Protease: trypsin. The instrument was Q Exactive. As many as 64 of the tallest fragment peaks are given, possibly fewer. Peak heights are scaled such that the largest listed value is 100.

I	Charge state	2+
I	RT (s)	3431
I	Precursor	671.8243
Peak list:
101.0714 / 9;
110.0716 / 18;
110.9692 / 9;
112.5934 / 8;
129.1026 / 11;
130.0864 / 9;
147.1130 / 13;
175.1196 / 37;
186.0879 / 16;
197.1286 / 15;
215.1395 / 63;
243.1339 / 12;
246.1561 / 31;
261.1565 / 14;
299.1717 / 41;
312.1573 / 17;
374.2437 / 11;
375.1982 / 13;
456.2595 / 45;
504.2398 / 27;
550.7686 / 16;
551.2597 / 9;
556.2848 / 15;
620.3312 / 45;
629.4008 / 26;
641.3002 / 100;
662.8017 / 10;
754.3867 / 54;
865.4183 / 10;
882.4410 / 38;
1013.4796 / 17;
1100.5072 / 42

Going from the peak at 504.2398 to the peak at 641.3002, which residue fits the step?
They sit 137.0604 apart, and that matches histidine (H) (residue mass 137.0589).

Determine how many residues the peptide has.
Length: 11 residues.

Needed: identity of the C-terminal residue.
R, that is, arginine.

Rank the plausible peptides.
ELSMQIHEEAR 0.99

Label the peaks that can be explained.
y5 641.30, a2 215.14, y6 754.39, y9 1100.51, y7 882.44, y1 175.12, y2 246.16, y4 504.24, imm H 110.07, b3-H2O 312.16, y8 1013.48, y9++ 550.77, y3 375.20, b2 243.13, y7-NH3 865.42, imm Q 101.07